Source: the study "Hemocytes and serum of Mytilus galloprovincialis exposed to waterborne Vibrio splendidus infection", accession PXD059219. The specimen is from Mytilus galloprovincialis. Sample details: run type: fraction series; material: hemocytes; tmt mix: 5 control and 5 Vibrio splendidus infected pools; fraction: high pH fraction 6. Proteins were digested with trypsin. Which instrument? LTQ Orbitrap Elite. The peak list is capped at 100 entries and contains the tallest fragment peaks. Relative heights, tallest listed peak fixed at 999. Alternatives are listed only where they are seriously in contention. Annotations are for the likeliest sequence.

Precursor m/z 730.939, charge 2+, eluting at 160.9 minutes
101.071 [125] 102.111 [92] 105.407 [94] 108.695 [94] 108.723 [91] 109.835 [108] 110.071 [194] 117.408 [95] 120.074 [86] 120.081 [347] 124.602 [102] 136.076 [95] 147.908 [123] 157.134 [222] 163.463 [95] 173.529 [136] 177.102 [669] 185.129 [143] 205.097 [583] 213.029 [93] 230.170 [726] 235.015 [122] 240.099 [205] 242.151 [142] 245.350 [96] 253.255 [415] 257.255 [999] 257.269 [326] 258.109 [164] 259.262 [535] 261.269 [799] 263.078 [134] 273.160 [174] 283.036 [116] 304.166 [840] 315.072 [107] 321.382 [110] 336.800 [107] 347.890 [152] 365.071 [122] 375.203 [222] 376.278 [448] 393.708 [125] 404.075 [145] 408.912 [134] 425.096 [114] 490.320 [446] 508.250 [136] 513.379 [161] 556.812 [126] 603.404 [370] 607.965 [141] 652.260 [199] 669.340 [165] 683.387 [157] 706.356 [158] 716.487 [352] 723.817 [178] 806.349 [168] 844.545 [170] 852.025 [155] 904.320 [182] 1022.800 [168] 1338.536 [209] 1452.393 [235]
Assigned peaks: 376.278 (y1 +K[+229.1629]); 490.320 (y2 +N); 603.404 (y3 +L); 716.487 (y4 +L); 844.545 (y5 +Q); 205.097 (b2 +GF); 304.166 (b3 +V); 375.203 (b4 +A); 177.102 (a2); 101.071 (Imm-Q); 120.081 (Imm-F); 230.170 (whole tag)
Peptide: GFVALEQLLNK[+229.1629]
Reliability: 0.99
Not ruled out: none in contention
Mods: a TMT 6/10/11-plex tag on K11
Elemental formula: C65[13C]4H114N15[15N]O18
Calculated mass: 1459.8602 Da
Share of listed intensity explained: 35%
Bonds covered: 8 of 10
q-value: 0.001
Stretches of unproven order: G1-F2, L5-E6